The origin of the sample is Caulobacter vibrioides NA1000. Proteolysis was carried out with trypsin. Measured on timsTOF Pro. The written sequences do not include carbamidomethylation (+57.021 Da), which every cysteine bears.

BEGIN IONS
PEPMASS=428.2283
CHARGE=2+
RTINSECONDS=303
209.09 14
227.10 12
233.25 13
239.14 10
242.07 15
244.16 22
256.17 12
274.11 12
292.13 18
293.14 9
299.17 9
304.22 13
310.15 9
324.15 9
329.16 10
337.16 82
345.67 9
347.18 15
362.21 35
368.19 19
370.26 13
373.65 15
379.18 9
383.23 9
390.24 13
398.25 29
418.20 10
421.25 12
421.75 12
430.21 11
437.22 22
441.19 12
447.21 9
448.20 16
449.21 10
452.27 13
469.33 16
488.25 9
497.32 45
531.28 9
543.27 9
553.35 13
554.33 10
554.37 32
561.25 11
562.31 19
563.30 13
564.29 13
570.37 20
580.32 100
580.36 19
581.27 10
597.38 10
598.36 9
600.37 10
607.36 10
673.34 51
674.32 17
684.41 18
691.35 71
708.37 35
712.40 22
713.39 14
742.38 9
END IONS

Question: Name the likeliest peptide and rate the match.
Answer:
1. FQQAHPK | fairly confident, 95%

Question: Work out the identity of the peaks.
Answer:
  244.16 y(2)+ +PK
  580.32 y(5)+ +QAH
  708.37 y(6)+ +Q
  563.30 y(5)-NH3+
  691.35 y(6)-NH3+
  337.16 internal QAH

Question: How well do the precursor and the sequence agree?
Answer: Expected m/z 428.2272; deviation +2.5 ppm.

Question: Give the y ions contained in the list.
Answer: y2, y5 and y6.

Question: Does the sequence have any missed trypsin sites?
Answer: No missed cleavages.